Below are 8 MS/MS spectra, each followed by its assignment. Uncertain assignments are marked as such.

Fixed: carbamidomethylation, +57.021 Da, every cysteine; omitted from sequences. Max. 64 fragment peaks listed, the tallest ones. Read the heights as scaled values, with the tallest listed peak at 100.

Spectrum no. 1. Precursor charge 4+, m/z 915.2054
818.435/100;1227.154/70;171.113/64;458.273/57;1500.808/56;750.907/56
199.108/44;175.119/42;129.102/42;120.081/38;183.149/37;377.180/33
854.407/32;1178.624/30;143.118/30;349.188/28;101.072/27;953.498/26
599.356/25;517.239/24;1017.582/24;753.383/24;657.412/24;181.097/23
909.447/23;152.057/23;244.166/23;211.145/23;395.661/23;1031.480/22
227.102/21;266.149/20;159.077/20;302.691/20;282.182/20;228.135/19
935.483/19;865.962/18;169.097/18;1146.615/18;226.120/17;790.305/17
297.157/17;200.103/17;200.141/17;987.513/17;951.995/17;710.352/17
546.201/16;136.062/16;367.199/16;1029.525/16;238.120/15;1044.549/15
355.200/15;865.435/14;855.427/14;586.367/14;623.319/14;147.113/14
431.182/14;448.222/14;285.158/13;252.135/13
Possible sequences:
1. QVS(+79.97)PASASAQPTPPATLASDTVPEKESSSVAKPVSR	0.85
Matched intensity: 58% | Taxon: Neurospora crassa | Order taken from the database: Q1-V2, S3-T12, P14-L17, S19-V22, P23-K25, E26-V30, P33-S35
Explained peaks:
818.435/100 y24^3;1227.154/70 y24^2;171.113/64 int VA;458.273/57 y4;1500.808/56 y14;750.907/56 y14^2
199.108/44 int PT;175.119/42 y1;129.102/42 unknown;120.081/38 unknown;183.149/37 unknown;377.180/33 unknown
854.407/32 unknown;1178.624/30 y23^2;143.118/30 int VA-CO;349.188/28 unknown;101.072/27 a1;953.498/26 unknown
599.356/25 unknown;517.239/24 unknown;1017.582/24 unknown;753.383/24 unknown;657.412/24 y6;181.097/23 int PT-H2O
909.447/23 b10-H3PO4;152.057/23 unknown;244.166/23 unknown;211.145/23 unknown;395.661/23 unknown;1031.480/22 unknown
227.102/21 int PE;266.149/20 int PPA;159.077/20 int AS;302.691/20 unknown;282.182/20 unknown;228.135/19 b2
935.483/19 unknown;865.962/18 unknown;169.097/18 int PA;1146.615/18 y11;226.120/17 int QP;790.305/17 unknown
297.157/17 b3-H3PO4;200.103/17 int AQ;200.141/17 a2;987.513/17 y19^2;951.995/17 y18^2;710.352/17 b8-H3PO4
546.201/16 b5-NH3;136.062/16 unknown;367.199/16 int TPPA;1029.525/16 unknown;238.120/15 unknown;1044.549/15 unknown
355.200/15 int PEK;865.435/14 unknown;855.427/14 unknown;586.367/14 y5;623.319/14 b7-H3PO4;147.113/14 unknown
431.182/14 unknown;448.222/14 unknown;285.158/13 unknown;252.135/13 unknown

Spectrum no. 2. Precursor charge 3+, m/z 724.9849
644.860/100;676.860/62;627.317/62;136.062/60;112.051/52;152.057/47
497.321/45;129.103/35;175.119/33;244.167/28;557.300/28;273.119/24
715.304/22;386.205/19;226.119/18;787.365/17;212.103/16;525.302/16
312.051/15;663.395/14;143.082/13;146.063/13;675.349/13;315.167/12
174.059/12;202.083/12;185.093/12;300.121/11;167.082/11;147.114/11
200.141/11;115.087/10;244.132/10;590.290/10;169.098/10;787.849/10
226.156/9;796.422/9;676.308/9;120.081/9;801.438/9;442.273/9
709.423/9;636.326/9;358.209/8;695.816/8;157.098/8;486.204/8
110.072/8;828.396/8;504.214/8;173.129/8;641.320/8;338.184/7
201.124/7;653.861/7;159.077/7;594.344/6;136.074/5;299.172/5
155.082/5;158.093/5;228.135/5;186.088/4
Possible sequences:
1. (+42.01)-MDKSPNITASASS(+79.97)PS(+79.97)PPKR	0.70
2. (+42.01)-MDKSPNITASAS(+79.97)SPS(+79.97)PPKR	0.05
3. (+42.01)-MDKSPNITAS(+79.97)ASSPS(+79.97)PPKR	0.05
These differ only in where the modification sits.
Taxon: Neurospora crassa
Explained peaks for the leading candidate:
644.860/100 unknown;676.860/62 unknown;627.317/62 unknown;136.062/60 unknown;112.051/52 unknown;152.057/47 unknown
497.321/45 y4;129.103/35 unknown;175.119/33 y1;244.167/28 unknown;557.300/28 unknown;273.119/24 unknown
715.304/22 b6;386.205/19 unknown;226.119/18 unknown;787.365/17 unknown;212.103/16 unknown;525.302/16 unknown
312.051/15 unknown;663.395/14 y6-H3PO4;143.082/13 unknown;146.063/13 a1;675.349/13 unknown;315.167/12 unknown
174.059/12 b1;202.083/12 unknown;185.093/12 unknown;300.121/11 unknown;167.082/11 unknown;147.114/11 unknown
200.141/11 unknown;115.087/10 unknown;244.132/10 unknown;590.290/10 unknown;169.098/10 unknown;787.849/10 unknown
226.156/9 unknown;796.422/9 unknown;676.308/9 unknown;120.081/9 unknown;801.438/9 unknown;442.273/9 unknown
709.423/9 unknown;636.326/9 unknown;358.209/8 unknown;695.816/8 unknown;157.098/8 unknown;486.204/8 b4-H2O
110.072/8 unknown;828.396/8 b7;504.214/8 b4;173.129/8 unknown;641.320/8 unknown;338.184/7 unknown
201.124/7 unknown;653.861/7 unknown;159.077/7 unknown;594.344/6 unknown;136.074/5 unknown;299.172/5 unknown
155.082/5 unknown;158.093/5 y1-NH3;228.135/5 unknown;186.088/4 unknown

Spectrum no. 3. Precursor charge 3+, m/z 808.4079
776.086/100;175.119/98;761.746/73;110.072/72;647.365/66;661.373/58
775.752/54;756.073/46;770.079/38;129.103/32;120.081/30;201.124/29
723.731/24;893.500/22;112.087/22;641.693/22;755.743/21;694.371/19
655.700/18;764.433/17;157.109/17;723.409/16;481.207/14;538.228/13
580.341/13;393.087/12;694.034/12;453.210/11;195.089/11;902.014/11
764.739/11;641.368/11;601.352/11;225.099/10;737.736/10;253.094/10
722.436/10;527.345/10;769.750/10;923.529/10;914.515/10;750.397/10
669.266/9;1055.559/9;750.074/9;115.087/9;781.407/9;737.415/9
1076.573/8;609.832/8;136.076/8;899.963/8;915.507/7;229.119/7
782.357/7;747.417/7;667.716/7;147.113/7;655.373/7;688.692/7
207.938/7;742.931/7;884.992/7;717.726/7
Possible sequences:
1. DIDHGMISVRPPSRPAS(+79.97)PVRR	0.85
2. DIDHGMISVRPPS(+79.97)RPASPVRR	0.05
These differ only in where the modification sits.
Matched intensity: 41% | Taxon: Neurospora crassa | Order taken from the database: D1-I2, S8-R14, P15-S17, P18-R20
Explained peaks for the leading candidate:
776.086/100 precursor-H3PO4^3+i;175.119/98 y1;761.746/73 unknown;110.072/72 immonium H;647.365/66 unknown;661.373/58 unknown
775.752/54 precursor-H3PO4^3;756.073/46 unknown;770.079/38 unknown;129.103/32 unknown;120.081/30 unknown;201.124/29 a2
723.731/24 unknown;893.500/22 unknown;112.087/22 immonium R-NH3;641.693/22 unknown;755.743/21 unknown;694.371/19 y18^3+i
655.700/18 unknown;764.433/17 unknown;157.109/17 y1-H2O;723.409/16 unknown;481.207/14 b4;538.228/13 b5
580.341/13 unknown;393.087/12 unknown;694.034/12 y18^3;453.210/11 a4;195.089/11 unknown;902.014/11 unknown
764.739/11 unknown;641.368/11 unknown;601.352/11 y11-H3PO4^2;225.099/10 unknown;737.736/10 unknown;253.094/10 unknown
722.436/10 unknown;527.345/10 y4;769.750/10 unknown;923.529/10 unknown;914.515/10 unknown;750.397/10 unknown
669.266/9 b6;1055.559/9 unknown;750.074/9 unknown;115.087/9 unknown;781.407/9 b14^2;737.415/9 unknown
1076.573/8 unknown;609.832/8 unknown;136.076/8 unknown;899.963/8 b17-H3PO4^2;915.507/7 unknown;229.119/7 b2
782.357/7 b7;747.417/7 unknown;667.716/7 unknown;147.113/7 unknown;655.373/7 unknown;688.692/7 unknown
207.938/7 unknown;742.931/7 unknown;884.992/7 unknown;717.726/7 unknown

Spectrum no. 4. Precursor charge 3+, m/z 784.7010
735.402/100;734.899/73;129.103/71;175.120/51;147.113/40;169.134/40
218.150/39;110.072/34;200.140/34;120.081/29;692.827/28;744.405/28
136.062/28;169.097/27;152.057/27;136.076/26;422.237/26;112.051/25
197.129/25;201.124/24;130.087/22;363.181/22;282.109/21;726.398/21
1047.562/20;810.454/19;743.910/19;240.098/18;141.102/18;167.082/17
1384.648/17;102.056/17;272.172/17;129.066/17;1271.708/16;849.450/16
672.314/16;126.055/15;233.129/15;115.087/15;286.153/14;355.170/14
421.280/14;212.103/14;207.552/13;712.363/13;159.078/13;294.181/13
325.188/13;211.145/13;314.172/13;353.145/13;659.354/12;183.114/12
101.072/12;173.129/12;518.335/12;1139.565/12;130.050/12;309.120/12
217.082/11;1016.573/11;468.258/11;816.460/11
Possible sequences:
1. APS(+79.97)DPPPLLPPHSAGATSSSTER	0.55
Explained peaks:
735.402/100 unknown;734.899/73 unknown;129.103/71 unknown;175.120/51 y1;147.113/40 unknown;169.134/40 unknown
218.150/39 unknown;110.072/34 immonium H;200.140/34 unknown;120.081/29 unknown;692.827/28 y14^2;744.405/28 unknown
136.062/28 unknown;169.097/27 b2;152.057/27 unknown;136.076/26 unknown;422.237/26 unknown;112.051/25 unknown
197.129/25 unknown;201.124/24 unknown;130.087/22 unknown;363.181/22 unknown;282.109/21 unknown;726.398/21 unknown
1047.562/20 unknown;810.454/19 unknown;743.910/19 unknown;240.098/18 unknown;141.102/18 a2;167.082/17 unknown
1384.648/17 y14;102.056/17 immonium E;272.172/17 unknown;129.066/17 unknown;1271.708/16 unknown;849.450/16 unknown
672.314/16 unknown;126.055/15 unknown;233.129/15 unknown;115.087/15 unknown;286.153/14 y2-H2O;355.170/14 unknown
421.280/14 unknown;212.103/14 unknown;207.552/13 unknown;712.363/13 unknown;159.078/13 unknown;294.181/13 unknown
325.188/13 unknown;211.145/13 unknown;314.172/13 unknown;353.145/13 b4-H3PO4;659.354/12 unknown;183.114/12 unknown
101.072/12 unknown;173.129/12 unknown;518.335/12 unknown;1139.565/12 unknown;130.050/12 unknown;309.120/12 unknown
217.082/11 unknown;1016.573/11 unknown;468.258/11 unknown;816.460/11 unknown

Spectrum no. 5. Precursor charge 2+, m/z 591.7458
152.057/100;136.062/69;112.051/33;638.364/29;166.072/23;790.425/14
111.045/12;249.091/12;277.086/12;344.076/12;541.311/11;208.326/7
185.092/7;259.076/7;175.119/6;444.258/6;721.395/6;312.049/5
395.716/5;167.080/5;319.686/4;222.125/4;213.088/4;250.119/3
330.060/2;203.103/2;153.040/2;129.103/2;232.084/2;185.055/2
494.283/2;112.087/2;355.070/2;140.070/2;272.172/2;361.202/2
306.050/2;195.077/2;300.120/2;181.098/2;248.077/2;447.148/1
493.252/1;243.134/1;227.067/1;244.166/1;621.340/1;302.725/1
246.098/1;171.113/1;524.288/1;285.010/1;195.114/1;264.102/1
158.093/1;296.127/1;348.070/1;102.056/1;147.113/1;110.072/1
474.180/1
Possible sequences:
1. M(+15.99)EST(+79.97)PPPATR	0.90
2. M(+15.99)ES(+79.97)TPPPATR	0.05
These differ only in where the modification sits.
Matched intensity: 24% | Taxon: Neurospora crassa | Order taken from the database: M1-E2, S3-T4, P7-T9
Explained peaks for the leading candidate:
152.057/100 unknown;136.062/69 unknown;112.051/33 unknown;638.364/29 y6;166.072/23 unknown;790.425/14 unknown
111.045/12 unknown;249.091/12 a2;277.086/12 b2;344.076/12 unknown;541.311/11 y5;208.326/7 unknown
185.092/7 unknown;259.076/7 b2-H2O;175.119/6 y1;444.258/6 y4;721.395/6 y7-H3PO4;312.049/5 unknown
395.716/5 unknown;167.080/5 unknown;319.686/4 y6^2;222.125/4 unknown;213.088/4 b2-CH4SO;250.119/3 unknown
330.060/2 unknown;203.103/2 unknown;153.040/2 unknown;129.103/2 unknown;232.084/2 unknown;185.055/2 unknown
494.283/2 unknown;112.087/2 immonium R-NH3;355.070/2 unknown;140.070/2 unknown;272.172/2 unknown;361.202/2 y7-H3PO4^2
306.050/2 unknown;195.077/2 unknown;300.120/2 b3-CH4SO;181.098/2 unknown;248.077/2 unknown;447.148/1 unknown
493.252/1 unknown;243.134/1 unknown;227.067/1 unknown;244.166/1 unknown;621.340/1 y6-NH3;302.725/1 unknown
246.098/1 unknown;171.113/1 unknown;524.288/1 y5-NH3;285.010/1 unknown;195.114/1 unknown;264.102/1 unknown
158.093/1 y1-NH3;296.127/1 unknown;348.070/1 unknown;102.056/1 immonium E;147.113/1 unknown;110.072/1 unknown
474.180/1 unknown

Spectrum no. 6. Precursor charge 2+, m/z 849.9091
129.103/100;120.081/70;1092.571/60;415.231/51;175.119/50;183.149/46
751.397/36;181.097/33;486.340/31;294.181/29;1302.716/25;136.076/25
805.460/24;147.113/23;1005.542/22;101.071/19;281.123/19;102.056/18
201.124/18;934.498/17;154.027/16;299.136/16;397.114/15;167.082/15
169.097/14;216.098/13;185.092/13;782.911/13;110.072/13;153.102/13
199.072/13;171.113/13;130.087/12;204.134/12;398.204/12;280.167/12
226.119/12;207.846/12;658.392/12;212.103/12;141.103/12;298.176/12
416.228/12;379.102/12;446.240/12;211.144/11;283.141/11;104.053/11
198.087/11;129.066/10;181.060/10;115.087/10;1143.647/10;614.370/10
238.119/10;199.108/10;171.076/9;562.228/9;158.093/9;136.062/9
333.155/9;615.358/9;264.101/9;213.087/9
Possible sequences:
1. QST(+79.97)PISAEFGDLVVR	0.98
Matched intensity: 38% | Taxon: Neurospora crassa | Order taken from the database: Q1-S2, P4-I5, G10-D11, L12-V14
Explained peaks:
129.103/100 unknown;120.081/70 immonium F;1092.571/60 y10;415.231/51 unknown;175.119/50 y1;183.149/46 unknown
751.397/36 unknown;181.097/33 unknown;486.340/31 y4;294.181/29 unknown;1302.716/25 y12;136.076/25 unknown
805.460/24 y7;147.113/23 unknown;1005.542/22 y9;101.071/19 a1;281.123/19 unknown;102.056/18 immonium E
201.124/18 unknown;934.498/17 y8;154.027/16 unknown;299.136/16 b3-H3PO4;397.114/15 b3;167.082/15 unknown
169.097/14 unknown;216.098/13 b2;185.092/13 unknown;782.911/13 unknown;110.072/13 unknown;153.102/13 unknown
199.072/13 b2-NH3;171.113/13 unknown;130.087/12 unknown;204.134/12 unknown;398.204/12 unknown;280.167/12 int PIS-H2O
226.119/12 unknown;207.846/12 unknown;658.392/12 y6;212.103/12 unknown;141.103/12 unknown;298.176/12 int PIS
416.228/12 unknown;379.102/12 b3-H2O;446.240/12 unknown;211.144/11 unknown;283.141/11 unknown;104.053/11 unknown
198.087/11 b2-H2O;129.066/10 unknown;181.060/10 unknown;115.087/10 unknown;1143.647/10 unknown;614.370/10 unknown
238.119/10 unknown;199.108/10 unknown;171.076/9 unknown;562.228/9 unknown;158.093/9 y1-NH3;136.062/9 unknown
333.155/9 unknown;615.358/9 unknown;264.101/9 unknown;213.087/9 unknown

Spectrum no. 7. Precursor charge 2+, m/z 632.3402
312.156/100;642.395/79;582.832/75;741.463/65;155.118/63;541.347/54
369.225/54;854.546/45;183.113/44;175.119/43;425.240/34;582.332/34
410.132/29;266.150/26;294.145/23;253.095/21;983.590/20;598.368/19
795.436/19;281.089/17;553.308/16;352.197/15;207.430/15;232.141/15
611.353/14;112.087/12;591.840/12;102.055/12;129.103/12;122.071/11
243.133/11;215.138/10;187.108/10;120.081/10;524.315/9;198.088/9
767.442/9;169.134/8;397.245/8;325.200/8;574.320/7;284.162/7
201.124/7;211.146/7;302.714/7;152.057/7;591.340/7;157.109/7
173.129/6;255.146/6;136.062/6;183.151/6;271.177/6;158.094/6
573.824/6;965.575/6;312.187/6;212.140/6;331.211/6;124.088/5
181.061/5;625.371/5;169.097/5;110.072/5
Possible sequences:
1. S(+79.97)IELVTPLVGR	0.99
Matched intensity: 54% | Taxon: Neurospora crassa | Order taken from the database: S1-I2, P7-L8
Explained peaks:
312.156/100 b3-H3PO4;642.395/79 y6;582.832/75 unknown;741.463/65 y7;155.118/63 unknown;541.347/54 y5
369.225/54 unknown;854.546/45 y8;183.113/44 b2-H3PO4;175.119/43 y1;425.240/34 b4-H3PO4;582.332/34 unknown
410.132/29 b3;266.150/26 unknown;294.145/23 unknown;253.095/21 a2;983.590/20 y9;598.368/19 unknown
795.436/19 unknown;281.089/17 b2;553.308/16 unknown;352.197/15 unknown;207.430/15 unknown;232.141/15 y2
611.353/14 unknown;112.087/12 immonium R-NH3;591.840/12 unknown;102.055/12 immonium E;129.103/12 unknown;122.071/11 unknown
243.133/11 int IE;215.138/10 int IE-CO;187.108/10 unknown;120.081/10 unknown;524.315/9 unknown;198.088/9 unknown
767.442/9 unknown;169.134/8 unknown;397.245/8 unknown;325.200/8 unknown;574.320/7 unknown;284.162/7 unknown
201.124/7 int VT;211.146/7 int PL;302.714/7 unknown;152.057/7 unknown;591.340/7 unknown;157.109/7 y1-H2O
173.129/6 int VT-CO;255.146/6 unknown;136.062/6 unknown;183.151/6 int PL-CO;271.177/6 y5^2;158.094/6 y1-NH3
573.824/6 unknown;965.575/6 y9-H2O;312.187/6 unknown;212.140/6 unknown;331.211/6 y3;124.088/5 unknown
181.061/5 unknown;625.371/5 y6-NH3;169.097/5 unknown;110.072/5 unknown

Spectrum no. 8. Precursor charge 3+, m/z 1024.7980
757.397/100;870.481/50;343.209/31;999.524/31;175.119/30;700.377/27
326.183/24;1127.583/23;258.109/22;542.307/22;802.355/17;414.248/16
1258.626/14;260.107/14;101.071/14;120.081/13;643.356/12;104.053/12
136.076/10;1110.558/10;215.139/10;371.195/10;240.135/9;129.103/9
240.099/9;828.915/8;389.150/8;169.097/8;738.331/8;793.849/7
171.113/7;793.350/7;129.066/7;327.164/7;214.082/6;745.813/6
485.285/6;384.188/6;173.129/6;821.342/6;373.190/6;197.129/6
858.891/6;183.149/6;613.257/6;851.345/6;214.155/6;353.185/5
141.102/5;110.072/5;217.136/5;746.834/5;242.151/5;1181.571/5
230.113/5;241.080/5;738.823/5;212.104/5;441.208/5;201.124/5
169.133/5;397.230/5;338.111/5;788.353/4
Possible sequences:
1. IGS(+79.97)SGGGDAVDREYEQLMQELGGTGAAPAR	0.80
2. IGSS(+79.97)GGGDAVDREYEQLMQELGGTGAAPAR	0.20
These differ only in where the modification sits.
Taxon: Neurospora crassa
Explained peaks for the leading candidate:
757.397/100 y9;870.481/50 y10;343.209/31 y3;999.524/31 y11;175.119/30 y1;700.377/27 y8
326.183/24 y3-NH3;1127.583/23 y12;258.109/22 int EQ;542.307/22 y6;802.355/17 b16-H3PO4^2;414.248/16 y4
1258.626/14 y13;260.107/14 int MQ;101.071/14 immonium Q;120.081/13 unknown;643.356/12 y7;104.053/12 immonium M
136.076/10 immonium Y;1110.558/10 y12-NH3;215.139/10 unknown;371.195/10 int EQL;240.135/9 b3-H3PO4;129.103/9 unknown
240.099/9 int EQ-H2O;828.915/8 unknown;389.150/8 int MQE;169.097/8 int AP;738.331/8 b15-H3PO4^2;793.849/7 unknown
171.113/7 b2;793.350/7 unknown;129.066/7 int GA;327.164/7 b4-H3PO4;214.082/6 unknown;745.813/6 unknown
485.285/6 y5;384.188/6 b5-H3PO4;173.129/6 unknown;821.342/6 unknown;373.190/6 int QLM;197.129/6 unknown
858.891/6 b17-H3PO4^2;183.149/6 unknown;613.257/6 b8-H3PO4;851.345/6 b16^2;214.155/6 int QL-CO;353.185/5 int EQL-H2O
141.102/5 int AP-CO;110.072/5 unknown;217.136/5 unknown;746.834/5 unknown;242.151/5 int QL;1181.571/5 y22^2
230.113/5 int TGA;241.080/5 unknown;738.823/5 unknown;212.104/5 int TGA-H2O;441.208/5 b6-H3PO4;201.124/5 unknown
169.133/5 unknown;397.230/5 unknown;338.111/5 b3;788.353/4 unknown

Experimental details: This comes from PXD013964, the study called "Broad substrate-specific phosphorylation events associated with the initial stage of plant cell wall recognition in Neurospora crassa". The biological material was derived from Neurospora crassa. The study asks how Neurospora crassa changes protein phosphorylation in the first minutes after sensing plant cell wall-related sugars. Sucrose-grown wild-type mycelium was starved briefly, then shifted for 2 min to D-galacturonic acid plus L-rhamnose, D-glucose, D-xylose, cellobiose or glucomannodextrins, or kept for 1 h without carbon, with 4 biological replicates. Global proteome and IMAC-enriched phosphoproteome were measured label-free. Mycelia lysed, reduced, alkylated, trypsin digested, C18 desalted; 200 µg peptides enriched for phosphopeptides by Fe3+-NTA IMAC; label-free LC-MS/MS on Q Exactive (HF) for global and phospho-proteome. Protease for the digest: trypsin.